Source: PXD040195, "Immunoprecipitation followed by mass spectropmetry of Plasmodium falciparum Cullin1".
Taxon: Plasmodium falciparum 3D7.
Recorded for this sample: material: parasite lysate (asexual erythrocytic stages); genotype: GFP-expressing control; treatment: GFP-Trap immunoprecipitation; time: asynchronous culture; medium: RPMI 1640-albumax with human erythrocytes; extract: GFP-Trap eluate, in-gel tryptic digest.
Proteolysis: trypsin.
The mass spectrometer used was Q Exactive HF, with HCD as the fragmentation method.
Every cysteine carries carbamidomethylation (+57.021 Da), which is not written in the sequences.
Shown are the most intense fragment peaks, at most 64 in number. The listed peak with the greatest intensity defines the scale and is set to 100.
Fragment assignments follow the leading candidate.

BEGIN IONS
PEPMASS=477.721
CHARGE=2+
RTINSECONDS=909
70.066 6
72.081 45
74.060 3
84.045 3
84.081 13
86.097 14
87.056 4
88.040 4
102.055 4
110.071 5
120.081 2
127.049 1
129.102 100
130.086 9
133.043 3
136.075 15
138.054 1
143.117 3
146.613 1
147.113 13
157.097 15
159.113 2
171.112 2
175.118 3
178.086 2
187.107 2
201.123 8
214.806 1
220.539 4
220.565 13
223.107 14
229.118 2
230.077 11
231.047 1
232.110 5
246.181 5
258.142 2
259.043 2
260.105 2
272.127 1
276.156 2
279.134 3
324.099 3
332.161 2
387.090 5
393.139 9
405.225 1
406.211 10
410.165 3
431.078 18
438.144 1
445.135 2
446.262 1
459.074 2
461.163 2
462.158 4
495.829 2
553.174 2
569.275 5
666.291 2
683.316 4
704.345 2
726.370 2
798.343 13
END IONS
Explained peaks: 72.081: V immonium, 84.081: K-NH3 immonium, 87.056: N immonium, 88.040: D immonium, 129.102: a2, 130.086: y1-NH3, 133.043: C(cam) immonium, 136.075: Y immonium, 147.113: y1, 157.097: b2, 230.077: internal-DN, 232.110: internal-CV-CO, 246.181: y2, 260.105: internal-CV, 272.127: b3, 324.099: internal-YC, 393.139: internal-DNY, 406.211: y3, 438.144: internal-NYC, 569.275: y4, 666.291: y5-NH3, 683.316: y5, 798.343: y6
Top hit: GVDNYCVK, near certain, 99%
PTMs: only the fixed ones
Formula: C40H63N11O14S
Theoretical neutral mass: 953.4277 Da
Bonds covered: 6 of 7
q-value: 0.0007
From protein: T-complex protein 1 subunit theta (PF3D7_0214000, O96220)
Precursor neutral mass: 953.427 Da
Stretches of unproven order: G1-V2